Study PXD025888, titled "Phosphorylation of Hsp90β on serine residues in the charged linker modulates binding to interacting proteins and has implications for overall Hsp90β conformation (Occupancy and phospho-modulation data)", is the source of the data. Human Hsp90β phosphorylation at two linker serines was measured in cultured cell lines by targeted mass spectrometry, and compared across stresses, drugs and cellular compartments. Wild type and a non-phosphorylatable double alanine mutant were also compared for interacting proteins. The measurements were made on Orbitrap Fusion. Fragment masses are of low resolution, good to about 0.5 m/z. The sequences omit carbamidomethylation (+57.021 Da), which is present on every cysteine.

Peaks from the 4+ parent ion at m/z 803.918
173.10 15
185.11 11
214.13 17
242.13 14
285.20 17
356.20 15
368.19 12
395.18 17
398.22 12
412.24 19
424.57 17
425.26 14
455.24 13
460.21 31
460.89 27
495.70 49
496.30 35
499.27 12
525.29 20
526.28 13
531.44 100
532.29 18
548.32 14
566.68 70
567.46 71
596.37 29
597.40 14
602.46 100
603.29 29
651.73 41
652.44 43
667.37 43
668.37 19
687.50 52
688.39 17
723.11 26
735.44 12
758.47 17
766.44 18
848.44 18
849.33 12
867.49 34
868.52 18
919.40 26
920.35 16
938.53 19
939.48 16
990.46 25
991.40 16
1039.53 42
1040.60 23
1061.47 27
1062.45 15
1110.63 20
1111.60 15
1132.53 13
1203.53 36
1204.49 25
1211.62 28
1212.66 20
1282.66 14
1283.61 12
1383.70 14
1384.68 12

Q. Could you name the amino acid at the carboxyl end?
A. Residue: lysine (K).

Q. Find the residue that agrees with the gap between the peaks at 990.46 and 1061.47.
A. The gap amounts to 71.01; the matching residue is alanine (A) at residue mass 71.04.

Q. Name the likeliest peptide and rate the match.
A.
#1 PSTDFTQAAAAAAVAAAAATATATATATVAALQEK[Label:13C(6)15N(2)] (0.99)

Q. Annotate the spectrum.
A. 412.24 (y3 +QEK[Label:13C(6)15N(2)]), 525.29 (y4 +L), 596.37 (y5 +A), 667.37 (y6 +A), 766.44 (y7 +V), 867.49 (y8 +T), 938.53 (y9 +A), 1039.53 (y10 +T), 1110.63 (y11 +A), 1211.62 (y12 +T), 1282.66 (y13 +A), 1383.70 (y14 +T), 185.11 (b2 +PS), 548.32 (b5 +TDF), 848.44 (b8 +TQA), 919.40 (b9 +A), 460.21 (b9²⁺), 990.46 (b10 +A), 495.70 (b10²⁺), 1061.47 (b11 +A), 531.44 (b11²⁺), 1132.53 (b12 +A), 1203.53 (b13 +A), 602.46 (b13²⁺), 687.50 (b15²⁺ +VA), 758.47 (b17²⁺ +AA), 395.18 (y3-NH3), 597.40 (y5 isotope), 668.37 (y6 isotope), 849.33 (b8 isotope), 868.52 (y8 isotope), 920.35 (b9 isotope), 991.40 (b10 isotope), 1040.60 (y10 isotope), 1062.45 (b11 isotope), 1111.60 (y11 isotope), 1204.49 (b13 isotope), 1212.66 (y12 isotope), 1283.61 (y13 isotope), 1384.68 (y14 isotope)